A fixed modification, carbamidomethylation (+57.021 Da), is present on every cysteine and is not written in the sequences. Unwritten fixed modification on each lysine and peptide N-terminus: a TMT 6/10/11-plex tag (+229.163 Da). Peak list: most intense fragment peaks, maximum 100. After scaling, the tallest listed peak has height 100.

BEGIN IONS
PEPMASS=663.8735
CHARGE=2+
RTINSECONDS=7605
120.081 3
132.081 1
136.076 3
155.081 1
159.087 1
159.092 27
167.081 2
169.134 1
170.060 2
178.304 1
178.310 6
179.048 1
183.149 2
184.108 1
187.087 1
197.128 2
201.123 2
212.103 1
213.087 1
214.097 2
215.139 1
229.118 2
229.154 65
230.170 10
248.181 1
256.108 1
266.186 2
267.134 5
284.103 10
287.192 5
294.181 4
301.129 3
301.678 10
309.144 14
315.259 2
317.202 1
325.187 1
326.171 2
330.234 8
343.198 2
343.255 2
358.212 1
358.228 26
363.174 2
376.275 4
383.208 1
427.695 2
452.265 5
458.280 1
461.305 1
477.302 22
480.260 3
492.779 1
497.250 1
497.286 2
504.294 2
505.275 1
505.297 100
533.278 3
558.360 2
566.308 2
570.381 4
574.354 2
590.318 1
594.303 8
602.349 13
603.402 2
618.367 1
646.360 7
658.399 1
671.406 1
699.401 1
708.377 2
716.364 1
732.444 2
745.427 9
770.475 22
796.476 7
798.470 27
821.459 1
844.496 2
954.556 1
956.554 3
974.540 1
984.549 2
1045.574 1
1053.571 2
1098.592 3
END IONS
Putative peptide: GAFPPVWNPL [0.99]
Mods: only the fixed ones | Calculated mass: 1325.7335 Da | Explained intensity: 71% | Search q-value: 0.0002 | Protein match: Amine oxidase [flavin-containing] A (Maoa, Q64133) | Protein positions: 110-119 | Protein's organism: Mus musculus | Measured neutral mass: 1325.732 Da
Peaks accounted for: 505.297: b3; 229.154: y2; 159.092: Imm-W; 798.470: b6; 358.228: b2; 477.302: a3; 770.475: a6; 602.349: b4; 230.170: intact tag; 594.303: internal PPVWN; 330.234: a2; 287.192: b1; 294.181: internal PPV; 480.260: internal PPVW; 1098.592: b8; 956.554: a7; 120.081: Imm-F; 301.129: internal WN; 197.128: internal PV; 708.377: y6-NH3; 984.549: b7; 343.198: y3; 326.171: y3-NH3; 574.354: a4; 497.250: internal PVWN; 325.187: y3-H2O; 699.401: b5; 169.134: internal PV-CO; 212.103: internal NP; 184.108: internal NP-CO; 671.406: a5; 383.208: internal PVW

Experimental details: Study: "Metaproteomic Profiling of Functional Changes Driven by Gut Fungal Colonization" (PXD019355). The sample derives from Mus musculus. Sample details: material: jejunal tissue. Digested with trypsin. Peptides were fragmented with HCD and the spectra were recorded on Orbitrap Fusion Lumos.